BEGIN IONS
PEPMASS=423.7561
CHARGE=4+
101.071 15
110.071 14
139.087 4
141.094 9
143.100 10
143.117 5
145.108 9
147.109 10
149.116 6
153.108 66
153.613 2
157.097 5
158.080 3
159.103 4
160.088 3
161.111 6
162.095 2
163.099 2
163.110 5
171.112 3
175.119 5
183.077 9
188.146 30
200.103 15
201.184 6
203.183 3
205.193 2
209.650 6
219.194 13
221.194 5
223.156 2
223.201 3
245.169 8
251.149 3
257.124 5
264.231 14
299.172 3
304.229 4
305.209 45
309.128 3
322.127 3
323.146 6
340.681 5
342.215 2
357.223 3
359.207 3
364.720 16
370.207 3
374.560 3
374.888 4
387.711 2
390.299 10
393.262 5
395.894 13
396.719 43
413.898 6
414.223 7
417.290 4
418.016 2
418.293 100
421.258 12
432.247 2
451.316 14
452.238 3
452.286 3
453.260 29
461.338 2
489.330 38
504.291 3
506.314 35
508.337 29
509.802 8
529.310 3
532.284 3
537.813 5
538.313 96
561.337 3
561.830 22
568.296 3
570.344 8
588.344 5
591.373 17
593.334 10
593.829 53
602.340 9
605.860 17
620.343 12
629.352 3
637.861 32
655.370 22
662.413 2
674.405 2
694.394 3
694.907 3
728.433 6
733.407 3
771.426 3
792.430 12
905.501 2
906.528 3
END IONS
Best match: (itraq8)-IAQGLLHM(ox)GK(itraq8)
Assignment confidence: very strong, 99%
Could also be: -
Formula: C61[13C]14H130N20[15N]2O19S | Calculated monoisotopic mass: 1691.0014 Da | Explained intensity: 64% | Protein: 26S proteasome non-ATPase regulatory subunit 2 (PTTT1_LOCUS24839, A0A8J9X3V5) | Location: 504-513 | Organism: Phaeodactylum tricornutum | Order not shown by the fragments: none
Ions assigned: Imm-Q (101.071), Imm-H (110.071), internal GL-CO (143.117), internal GL (171.112), internal AQ (200.103), internal LH-CO (223.156), internal LH (251.149), internal AQG (257.124), internal QGL (299.172), intact tag (305.209), y7+++ (359.207), y4-CH4SO++ (364.720), internal AQGL (370.207), a1 (390.299), y4++ (396.719), b1 (418.293), y5-CH4SO++ (421.258), y1 (451.316), y5++ (453.260), a2 (461.338), b2 (489.330), y7-CH4SO++ (506.314), y2 (508.337), y6++ (509.802), y7++ (538.313), y8-CH4SO++ (570.344), y3-CH4SO (591.373), y8-NH3++ (593.829), y8++ (602.340), y9-CH4SO++ (605.860), y9-NH3++ (629.352), y9++ (637.861), y3 (655.370), b4 (674.405), y4-CH4SO (728.433), y4 (792.430)

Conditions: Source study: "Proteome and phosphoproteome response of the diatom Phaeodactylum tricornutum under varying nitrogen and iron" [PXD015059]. The sample was prepared from Phaeodactylum tricornutum. The sample: material: cells. The digestion used trypsin. Run on LTQ Orbitrap Velos.